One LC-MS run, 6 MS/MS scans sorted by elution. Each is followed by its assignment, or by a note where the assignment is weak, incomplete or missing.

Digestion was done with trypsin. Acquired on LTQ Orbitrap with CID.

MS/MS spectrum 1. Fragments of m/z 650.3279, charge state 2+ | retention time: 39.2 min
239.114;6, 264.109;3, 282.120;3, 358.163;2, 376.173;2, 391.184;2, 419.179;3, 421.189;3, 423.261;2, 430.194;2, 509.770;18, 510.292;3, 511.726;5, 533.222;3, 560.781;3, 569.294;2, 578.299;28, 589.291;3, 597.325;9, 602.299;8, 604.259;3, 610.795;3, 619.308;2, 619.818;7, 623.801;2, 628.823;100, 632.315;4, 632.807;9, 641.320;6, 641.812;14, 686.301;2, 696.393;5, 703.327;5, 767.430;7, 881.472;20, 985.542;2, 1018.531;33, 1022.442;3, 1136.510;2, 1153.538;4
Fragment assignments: 423.261 y3 +YIK; 510.292 y4 +S; 597.325 y5 +S; 696.393 y6 +V; 767.430 y7 +A; 881.472 y8 +N; 1018.531 y9 +H; 509.770 y9²⁺; 578.299 y10²⁺ +H; 282.120 b2 +(carb)-TH; 419.179 b3 +H; 533.222 b4 +N; 604.259 b5 +A; 703.327 b6 +V; 1153.538 b10; 569.294 y10-H2O²⁺; 264.109 b2-H2O; 686.301 b6-NH3; 430.194 b8-H2O²⁺; 1022.442 b9-H2O; 511.726 b9-H2O²⁺; 1136.510 b10-NH3; 391.184 a3; 641.320 parent-H2O²⁺; 641.812 parent-NH3²⁺
Interpretation: (carb)-THHNAVSSYIK
Estimated probability: 85%
Close rivals: none found
Modified residues: carbamylation on the N-terminus; Mass error: +3.5 ppm; Share of listed intensity explained: 54%; Cleavages seen: 9 of 10; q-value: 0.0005

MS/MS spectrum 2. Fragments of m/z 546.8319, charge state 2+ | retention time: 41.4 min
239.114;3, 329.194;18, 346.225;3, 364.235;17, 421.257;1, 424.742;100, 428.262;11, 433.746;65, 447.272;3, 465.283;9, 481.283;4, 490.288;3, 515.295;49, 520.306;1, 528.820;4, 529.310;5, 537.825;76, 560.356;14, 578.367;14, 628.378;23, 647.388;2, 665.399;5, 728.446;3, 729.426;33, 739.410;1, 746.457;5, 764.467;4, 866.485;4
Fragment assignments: -
Interpretation: unassigned

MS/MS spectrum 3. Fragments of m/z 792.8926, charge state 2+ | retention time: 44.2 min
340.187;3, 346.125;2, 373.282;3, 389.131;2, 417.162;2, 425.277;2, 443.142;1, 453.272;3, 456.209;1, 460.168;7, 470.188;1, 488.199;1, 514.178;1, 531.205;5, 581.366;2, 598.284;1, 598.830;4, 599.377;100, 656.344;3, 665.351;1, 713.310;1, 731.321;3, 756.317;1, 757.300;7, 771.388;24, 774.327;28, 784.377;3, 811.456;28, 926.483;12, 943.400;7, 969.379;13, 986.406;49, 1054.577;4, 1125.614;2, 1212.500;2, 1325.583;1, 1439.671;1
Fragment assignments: 373.282 y3 +LLK; 599.377 y5 +PE; 811.456 y7 +PD; 926.483 y8 +D; 1054.577 y9 +K; 1125.614 y10 +A; 598.830 y11²⁺ +A; 656.344 y12²⁺ +D; 389.131 b3 +(carb)-TED; 460.168 b4 +A; 531.205 b5 +A; 774.327 b7 +KD; 986.406 b9 +PD; 1212.500 b11 +PE; 1325.583 b12 +L; 581.366 y5-H2O; 756.317 b7-H2O; 757.300 b7-NH3; 969.379 b9-NH3; 784.377 parent-NH3²⁺; 340.187 internal PEL; 453.272 internal PELL; 456.209 internal KDPD; 665.351 internal PDPELL
Interpretation: (carb)-TEDAAKDPDPELLK
Estimated probability: 80%
Close rivals: none found

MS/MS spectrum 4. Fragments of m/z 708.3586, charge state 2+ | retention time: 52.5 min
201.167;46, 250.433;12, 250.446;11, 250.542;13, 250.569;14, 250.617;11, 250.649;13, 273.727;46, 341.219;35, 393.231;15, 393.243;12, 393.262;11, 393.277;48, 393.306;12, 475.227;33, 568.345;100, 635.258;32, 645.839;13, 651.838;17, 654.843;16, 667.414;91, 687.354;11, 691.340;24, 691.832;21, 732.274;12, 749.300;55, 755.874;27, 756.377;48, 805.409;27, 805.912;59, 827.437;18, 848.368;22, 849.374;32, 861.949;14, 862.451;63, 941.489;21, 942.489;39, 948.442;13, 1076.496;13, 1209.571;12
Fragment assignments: 475.227 y4; 635.258 y5 +C(cam); 749.300 y6 +N; 848.368 y7 +V; 341.219 b3 +(carb)-ALI; 568.345 b5 +QV; 667.414 b6 +V; 941.489 b8 +NC(cam); 732.274 y6-NH3
Interpretation: (carb)-ALIQVVNC(cam)NGER
Estimated probability: 35%
Close rivals: none found

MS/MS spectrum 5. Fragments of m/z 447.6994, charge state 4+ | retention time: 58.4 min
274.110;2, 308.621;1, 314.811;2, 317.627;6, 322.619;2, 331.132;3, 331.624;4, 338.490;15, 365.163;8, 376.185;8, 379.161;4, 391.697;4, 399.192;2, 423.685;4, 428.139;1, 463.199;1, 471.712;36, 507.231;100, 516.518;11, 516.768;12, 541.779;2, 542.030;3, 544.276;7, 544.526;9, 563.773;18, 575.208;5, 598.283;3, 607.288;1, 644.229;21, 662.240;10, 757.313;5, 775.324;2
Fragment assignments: 391.697 y5²⁺; 471.712 y6²⁺ +C(cam); 314.811 y6³⁺; 507.231 y7²⁺ +A; 338.490 y7³⁺; 563.773 y8²⁺ +L; 376.185 y8³⁺; 607.288 y9²⁺ +S; 428.139 b3 +C(pyrocam)HF; 575.208 b4 +F; 662.240 b5 +S; 331.624 b5²⁺; 775.324 b6 +L; 423.685 b7²⁺ +A; 463.199 y6-NH3²⁺; 598.283 y9-H2O²⁺; 644.229 b5-H2O; 322.619 b5-H2O²⁺; 757.313 b6-H2O; 379.161 b6-H2O²⁺
Interpretation: C(pyrocam)HFFSLAC(cam)WFHHR
Estimated probability: 70%
Close rivals: none found

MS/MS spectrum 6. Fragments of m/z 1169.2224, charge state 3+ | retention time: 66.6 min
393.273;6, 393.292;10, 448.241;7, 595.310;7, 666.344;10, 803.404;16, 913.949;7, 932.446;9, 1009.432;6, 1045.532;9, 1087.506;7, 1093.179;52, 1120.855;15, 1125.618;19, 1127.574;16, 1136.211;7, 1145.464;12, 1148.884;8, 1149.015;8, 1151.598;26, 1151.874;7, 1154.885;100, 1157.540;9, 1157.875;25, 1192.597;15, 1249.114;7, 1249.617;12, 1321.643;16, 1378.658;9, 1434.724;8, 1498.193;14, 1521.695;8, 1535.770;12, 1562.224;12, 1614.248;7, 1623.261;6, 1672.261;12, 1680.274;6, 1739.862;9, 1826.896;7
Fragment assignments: 448.241 y4; 595.310 y5 +F; 666.344 y6 +A; 803.404 y7 +H; 932.446 y8 +E; 1045.532 y9 +L; 1192.597 y10 +F; 1321.643 y11 +E; 1434.724 y12 +L; 1535.770 y13 +T; 1739.862 y15 +GF; 1826.896 y16 +S; 913.949 y16²⁺; 1127.574 y21²⁺; 1249.114 y23²⁺ +NE; 1093.179 y29³⁺; 1009.432 b8; 1157.540 b21²⁺; 1680.274 b30²⁺; 1498.193 y27-NH3²⁺; 1562.224 y28-NH3²⁺; 1149.015 b21-NH3²⁺; 1614.248 b29-NH3²⁺; 1249.617 y23²⁺ isotope
Interpretation: (carb)-GKHQQEEENEGGSILSGFTLEFLEHAFSVDK
Estimated probability: 65%
Close rivals: none found